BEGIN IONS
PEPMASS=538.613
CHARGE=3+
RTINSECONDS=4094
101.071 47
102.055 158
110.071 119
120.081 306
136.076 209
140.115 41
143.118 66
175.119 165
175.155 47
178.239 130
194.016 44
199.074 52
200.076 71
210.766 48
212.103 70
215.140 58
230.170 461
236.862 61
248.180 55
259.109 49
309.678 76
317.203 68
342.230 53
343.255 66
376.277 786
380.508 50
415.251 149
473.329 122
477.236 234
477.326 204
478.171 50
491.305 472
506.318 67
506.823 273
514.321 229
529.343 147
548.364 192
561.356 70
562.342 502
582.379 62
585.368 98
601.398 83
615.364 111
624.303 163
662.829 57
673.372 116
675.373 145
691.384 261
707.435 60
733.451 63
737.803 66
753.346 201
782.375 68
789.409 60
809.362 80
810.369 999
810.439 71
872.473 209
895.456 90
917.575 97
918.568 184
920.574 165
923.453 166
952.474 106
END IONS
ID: [TMT6plex]-SC[Carbamidomethyl]FEGLEADK[TMT6plex]
Estimated confidence: almost certain, 99%
Calculated monoisotopic mass: 1612.8173 Da | Bonds covered: 9 of 9 | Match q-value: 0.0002 | From protein: Albumin domain-containing protein (AFM, A0ABI7XFI2) | Residues: 508-517 | Organism: Felis catus | Measured neutral mass: 1612.817 Da
Annotated peaks:
m/z 102.055: immonium E
m/z 120.081: immonium F
m/z 230.170: whole tag
m/z 317.203: b1
m/z 376.277: y1
m/z 477.236: b2
m/z 491.305: y2
m/z 562.342: y3
m/z 624.303: b3
m/z 673.372: y4-H2O
m/z 691.384: y4
m/z 753.346: b4
m/z 782.375: a5
m/z 810.369: b5
m/z 895.456: a6
m/z 923.453: b6

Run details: The sample under study is from Felis catus. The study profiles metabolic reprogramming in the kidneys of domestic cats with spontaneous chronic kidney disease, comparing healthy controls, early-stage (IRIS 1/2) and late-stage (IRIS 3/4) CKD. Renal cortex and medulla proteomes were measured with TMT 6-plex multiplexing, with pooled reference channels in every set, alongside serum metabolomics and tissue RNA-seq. The digestion used trypsin. Mass spectrometer used: Orbitrap Fusion Lumos.